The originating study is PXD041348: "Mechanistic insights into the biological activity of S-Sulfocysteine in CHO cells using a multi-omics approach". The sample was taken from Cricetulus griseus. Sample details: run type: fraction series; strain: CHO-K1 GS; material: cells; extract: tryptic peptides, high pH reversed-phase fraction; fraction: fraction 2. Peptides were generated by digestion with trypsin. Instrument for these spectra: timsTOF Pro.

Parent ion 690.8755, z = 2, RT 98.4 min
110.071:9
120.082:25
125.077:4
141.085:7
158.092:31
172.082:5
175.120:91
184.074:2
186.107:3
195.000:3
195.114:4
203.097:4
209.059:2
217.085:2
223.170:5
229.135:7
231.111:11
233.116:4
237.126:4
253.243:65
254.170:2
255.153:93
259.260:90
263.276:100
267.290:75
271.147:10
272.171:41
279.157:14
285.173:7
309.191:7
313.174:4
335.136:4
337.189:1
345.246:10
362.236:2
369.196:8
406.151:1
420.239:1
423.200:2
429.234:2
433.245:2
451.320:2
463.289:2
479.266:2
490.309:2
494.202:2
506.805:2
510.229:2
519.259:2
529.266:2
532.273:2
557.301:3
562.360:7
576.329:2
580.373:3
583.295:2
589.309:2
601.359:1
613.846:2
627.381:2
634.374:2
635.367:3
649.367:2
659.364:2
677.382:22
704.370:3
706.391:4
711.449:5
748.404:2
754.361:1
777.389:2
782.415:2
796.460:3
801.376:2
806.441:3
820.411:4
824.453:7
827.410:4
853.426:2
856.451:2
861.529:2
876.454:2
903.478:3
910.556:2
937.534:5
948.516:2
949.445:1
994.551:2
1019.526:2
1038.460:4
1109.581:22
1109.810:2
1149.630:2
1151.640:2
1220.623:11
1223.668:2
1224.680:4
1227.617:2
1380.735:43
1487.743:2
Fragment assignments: 175.120 y1, 272.171 y2, 557.301 y5, 279.157 y5++, 704.370 y6, 1019.526 y9, 362.236 b1, 463.289 b2, 562.360 b3, 677.382 b4, 824.453 b5, 937.534 b6, 994.551 b7, 1109.581 b8, 158.092 y1-NH3, 801.376 y7-H2O, 659.364 b4-H2O, 806.441 b5-H2O, 796.460 a5, 120.082 immonium F
Call: (+304.21)-GTVDFLGDPR, 99%
Molecular formula: C55[13C]7H98N14[15N]2O19
Precursor error: -0.4 ppm
Bonds covered: 9 of 9
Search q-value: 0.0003
Observed mass: 1379.736 Da
Termini: one end was not made by the enzyme